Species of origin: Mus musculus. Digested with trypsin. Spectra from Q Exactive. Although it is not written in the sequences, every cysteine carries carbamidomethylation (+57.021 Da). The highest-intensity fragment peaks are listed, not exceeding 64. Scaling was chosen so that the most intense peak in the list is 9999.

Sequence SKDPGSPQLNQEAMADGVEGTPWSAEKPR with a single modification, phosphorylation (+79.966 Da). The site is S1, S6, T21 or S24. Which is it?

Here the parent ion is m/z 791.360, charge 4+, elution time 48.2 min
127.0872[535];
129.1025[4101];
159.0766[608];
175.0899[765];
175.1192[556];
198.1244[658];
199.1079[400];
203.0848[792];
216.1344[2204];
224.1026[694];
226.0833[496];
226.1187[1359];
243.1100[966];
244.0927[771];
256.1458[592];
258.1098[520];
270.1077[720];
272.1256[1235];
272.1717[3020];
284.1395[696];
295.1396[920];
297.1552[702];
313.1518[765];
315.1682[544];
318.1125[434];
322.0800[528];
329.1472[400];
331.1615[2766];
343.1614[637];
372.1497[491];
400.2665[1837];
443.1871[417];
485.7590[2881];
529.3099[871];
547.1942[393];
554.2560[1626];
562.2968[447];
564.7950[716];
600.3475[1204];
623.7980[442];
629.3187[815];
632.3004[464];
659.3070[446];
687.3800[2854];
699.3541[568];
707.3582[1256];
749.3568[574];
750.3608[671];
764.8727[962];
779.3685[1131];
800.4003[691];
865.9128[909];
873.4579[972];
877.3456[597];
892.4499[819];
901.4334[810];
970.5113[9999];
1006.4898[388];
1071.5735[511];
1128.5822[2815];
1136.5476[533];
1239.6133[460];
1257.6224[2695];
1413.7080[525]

S6 bears the modification, and the peptide is SKDPGS(+79.97)PQLNQEAMADGVEGTPWSAEKPR. Compatible with b2 at 216.1344 and b3 at 331.1615: S6. Not compatible: S1. The signal assigned to y13^2+ at 707.3582, y10 at 1128.5822 and y11 at 1257.6224 is compatible with S6 and not with T21. Localization to S6 is in line with y8^2+ at 485.7590, y6 at 687.3800 and y8 at 970.5113; localization to S24 is not.

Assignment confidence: confident
Explained peaks: 175.1192 y1 | 272.1717 y2 | 400.2665 y3 | 529.3099 y4 | 600.3475 y5 | 687.3800 y6 | 873.4579 y7 | 970.5113 y8 | 485.7590 y8^2+ | 1128.5822 y10 | 564.7950 y10^2+ | 1257.6224 y11 | 629.3187 y11^2+ | 1413.7080 y13 | 707.3582 y13^2+ | 764.8727 y14^2+ | 800.4003 y15^2+ | 865.9128 y16^2+ | 901.4334 y17^2+ | 216.1344 b2 | 331.1615 b3 | 877.3456 b8 | 1239.6133 y11-H2O | 198.1244 b2-H2O | 199.1079 b2-NH3 | 313.1518 b3-H2O | 554.2560 b6-H3PO4 | 779.3685 b8-H3PO4 | 892.4499 b9-H3PO4 | 1006.4898 b10-H3PO4 | 632.3004 b12-H3PO4^2+ | 159.0766 int. GT | 175.0899 int. AM-CO | 203.0848 int. AM | 226.1187 int. PQ | 243.1100 int. NQ | 244.0927 int. ADG | 256.1458 int. PW-CO | 258.1098 int. QE | 270.1077 int. DPG | 272.1256 int. DGV | 284.1395 int. PW | 318.1125 int. MAD | 322.0800 int. PGS(+79.97) | 329.1472 int. QEA | 343.1614 int. ADGV | 372.1497 int. NQE | 443.1871 int. NQEA | 547.1942 int. PGS(+79.97)PQ